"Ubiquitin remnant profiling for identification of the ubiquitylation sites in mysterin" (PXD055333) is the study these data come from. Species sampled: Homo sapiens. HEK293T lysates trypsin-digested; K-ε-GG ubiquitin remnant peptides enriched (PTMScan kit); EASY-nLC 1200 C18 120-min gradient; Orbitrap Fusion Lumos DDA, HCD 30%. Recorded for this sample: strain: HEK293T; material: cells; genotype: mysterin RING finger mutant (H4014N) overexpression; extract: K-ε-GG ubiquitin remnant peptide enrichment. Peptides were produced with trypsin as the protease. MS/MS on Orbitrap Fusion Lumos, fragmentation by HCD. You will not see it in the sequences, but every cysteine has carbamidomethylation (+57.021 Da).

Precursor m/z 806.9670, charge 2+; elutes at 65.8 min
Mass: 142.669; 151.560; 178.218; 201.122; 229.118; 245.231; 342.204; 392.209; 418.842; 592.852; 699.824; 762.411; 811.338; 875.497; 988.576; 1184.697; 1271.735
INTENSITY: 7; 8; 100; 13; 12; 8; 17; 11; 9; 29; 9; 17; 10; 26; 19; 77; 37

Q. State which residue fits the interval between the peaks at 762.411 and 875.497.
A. The step is 113.086; leucine or isoleucine (L/I) has residue mass 113.084 and matches it.

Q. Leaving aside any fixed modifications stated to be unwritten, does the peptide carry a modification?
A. Yes, record a diglycine remnant of ubiquitin on K10.

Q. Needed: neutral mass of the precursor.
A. A neutral mass of 1611.919 Da follows from (m/z − 1.00728) × 2.

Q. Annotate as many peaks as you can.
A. 392.209 y4+, 762.411 y6+, 875.497 y7+, 988.576 y8+, 1184.697 y10+, 592.852 y10++, 1271.735 y11+, 229.118 b2+, 342.204 b3+, 201.122 a2+

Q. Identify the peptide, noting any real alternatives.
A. IDISPVLLQK[+114.0429]GSTK
Match probability: 95%

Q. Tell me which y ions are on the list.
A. y4, y6, y7, y8, y10 and y11.

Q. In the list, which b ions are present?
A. b2 and b3.